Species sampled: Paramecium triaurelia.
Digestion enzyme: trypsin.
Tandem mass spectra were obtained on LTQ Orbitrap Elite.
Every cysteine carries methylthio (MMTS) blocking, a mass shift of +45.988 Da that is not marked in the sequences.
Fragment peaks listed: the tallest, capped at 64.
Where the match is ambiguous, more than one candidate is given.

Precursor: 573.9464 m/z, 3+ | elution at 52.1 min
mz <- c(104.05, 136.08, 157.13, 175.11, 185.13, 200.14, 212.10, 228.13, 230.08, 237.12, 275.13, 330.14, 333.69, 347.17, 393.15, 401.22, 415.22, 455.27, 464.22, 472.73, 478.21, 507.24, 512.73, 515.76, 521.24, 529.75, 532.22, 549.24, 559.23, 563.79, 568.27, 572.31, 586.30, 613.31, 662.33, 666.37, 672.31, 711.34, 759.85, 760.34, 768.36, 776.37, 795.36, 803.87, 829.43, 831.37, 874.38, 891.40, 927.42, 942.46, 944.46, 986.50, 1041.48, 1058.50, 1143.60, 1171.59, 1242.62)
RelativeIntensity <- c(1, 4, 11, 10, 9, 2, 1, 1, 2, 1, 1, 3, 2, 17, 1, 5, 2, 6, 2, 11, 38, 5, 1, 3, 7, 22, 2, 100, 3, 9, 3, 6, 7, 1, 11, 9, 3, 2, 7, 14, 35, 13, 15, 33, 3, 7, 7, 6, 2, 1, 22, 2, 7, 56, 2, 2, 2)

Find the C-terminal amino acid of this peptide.
Arginine (R).

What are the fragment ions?
347.17 y3 +GDR
478.21 y4 +M
549.24 y5 +A
275.13 y5++
662.33 y6 +I
776.37 y7 +N
891.40 y8 +D
711.34 y12++
768.36 y13++ +N
803.87 y14++ +A
185.13 b2 +LA
455.27 b4 +NR
666.37 b6 +PN
333.69 b6++
829.43 b7 +Y
415.22 b7++
944.46 b8 +D
472.73 b8++
1058.50 b9 +N
529.75 b9++
1171.59 b10 +I
586.30 b10++
1242.62 b11 +A
330.14 y3-NH3
532.22 y5-NH3
759.85 y13-NH3++
795.36 y14-NH3++
464.22 b8-NH3++
1041.48 b9-NH3
521.24 b9-NH3++
613.31 b11-NH3++
157.13 a2
1143.60 a10
568.27 precursor-NH3+++
200.14 internal NI-CO
212.10 internal PN
228.13 internal NI
230.08 internal DN
104.05 M immonium
136.08 Y immonium

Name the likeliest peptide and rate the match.
LANRPNYDNIAMGDR
Confidence: near certain, 99%

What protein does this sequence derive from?
Uncharacterized protein (POCTA_138.1.T0090058, A0A8S1SCR8, Paramecium octaurelia), residues 1212 to 1226 (shared; other genes: 3).